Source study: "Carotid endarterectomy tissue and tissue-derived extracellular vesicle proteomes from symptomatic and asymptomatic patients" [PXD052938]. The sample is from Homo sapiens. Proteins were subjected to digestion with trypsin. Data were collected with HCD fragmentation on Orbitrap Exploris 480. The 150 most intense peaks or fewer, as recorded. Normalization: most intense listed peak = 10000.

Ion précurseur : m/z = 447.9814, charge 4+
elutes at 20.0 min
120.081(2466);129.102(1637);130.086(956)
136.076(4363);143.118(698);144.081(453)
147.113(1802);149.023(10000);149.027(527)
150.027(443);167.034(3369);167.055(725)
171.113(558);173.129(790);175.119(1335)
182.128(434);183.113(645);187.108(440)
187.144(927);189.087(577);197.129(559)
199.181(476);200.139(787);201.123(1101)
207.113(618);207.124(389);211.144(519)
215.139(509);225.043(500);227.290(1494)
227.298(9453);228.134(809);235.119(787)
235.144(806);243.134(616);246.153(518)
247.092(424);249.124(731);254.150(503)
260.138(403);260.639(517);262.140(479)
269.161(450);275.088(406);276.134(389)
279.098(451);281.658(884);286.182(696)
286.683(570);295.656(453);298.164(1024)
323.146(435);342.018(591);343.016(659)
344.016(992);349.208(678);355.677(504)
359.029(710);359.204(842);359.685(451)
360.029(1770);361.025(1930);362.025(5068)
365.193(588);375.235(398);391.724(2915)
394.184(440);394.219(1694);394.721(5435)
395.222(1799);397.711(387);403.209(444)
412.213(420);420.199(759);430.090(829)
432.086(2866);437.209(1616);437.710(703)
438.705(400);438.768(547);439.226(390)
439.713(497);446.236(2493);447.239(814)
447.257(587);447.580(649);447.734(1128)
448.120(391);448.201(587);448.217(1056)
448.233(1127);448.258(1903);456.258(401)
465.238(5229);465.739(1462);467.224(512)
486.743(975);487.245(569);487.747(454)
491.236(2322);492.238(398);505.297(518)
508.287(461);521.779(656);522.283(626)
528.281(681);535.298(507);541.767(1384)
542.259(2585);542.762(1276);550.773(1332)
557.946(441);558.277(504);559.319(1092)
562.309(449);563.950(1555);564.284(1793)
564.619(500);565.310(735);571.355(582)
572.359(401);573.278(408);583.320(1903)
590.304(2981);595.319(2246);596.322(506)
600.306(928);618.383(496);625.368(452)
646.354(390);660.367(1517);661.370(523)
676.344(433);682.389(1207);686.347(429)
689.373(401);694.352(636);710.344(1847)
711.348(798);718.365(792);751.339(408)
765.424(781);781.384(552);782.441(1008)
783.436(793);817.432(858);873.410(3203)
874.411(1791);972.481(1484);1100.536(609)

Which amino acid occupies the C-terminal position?
Lysine (K).

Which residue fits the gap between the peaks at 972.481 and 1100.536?
The spacing comes out at 128.055. That corresponds to glutamine (Q), residue mass 128.059.

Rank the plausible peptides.
VPHNAAVQVYDYREK - confident, 99%

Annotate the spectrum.
136.076 immonium Y, 873.410 y6, 590.304 b6, 542.259 y8-NH3++, 491.236 int PHNAA, 595.319 y4, 710.344 y5, 147.113 y1, 564.284 y14+++ iso1, 874.411 y6 iso1, 129.102 y1-H2O, 437.209 y6++, 563.950 y14+++, 972.481 y7, 541.767 y8-H2O++, 550.773 y8++, 542.762 y8-NH3++ iso1, 298.164 y4++, 486.743 y7++, 130.086 y1-NH3, 600.306 y9++, 817.432 b8, 711.348 y5 iso1, 420.199 int PHNA, 437.710 y6++ iso1, 1100.536 y8, 487.245 y7++ iso1, 197.129 b2, 596.322 y4 iso1, 355.677 y5++, 564.619 y14+++ iso2, 487.747 y7++ iso2, 295.656 b6++, 562.309 a6, 394.184 int HNAA, 323.146 int HNA, 573.278 b6-NH3, 260.138 b5++, 689.373 b7, 492.238 int PHNAA iso1

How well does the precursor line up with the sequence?
Theoretical m/z = 447.9811, thus error = +0.6 ppm.

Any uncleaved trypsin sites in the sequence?
1 missed, following R13.

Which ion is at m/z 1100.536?
You are looking at y8 at m/z 1100.536, which corresponds to the last 8 residues (QVYDYREK), charge 1+.

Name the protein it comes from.
Major vault protein (MVP, Q14764), residues 462 to 476.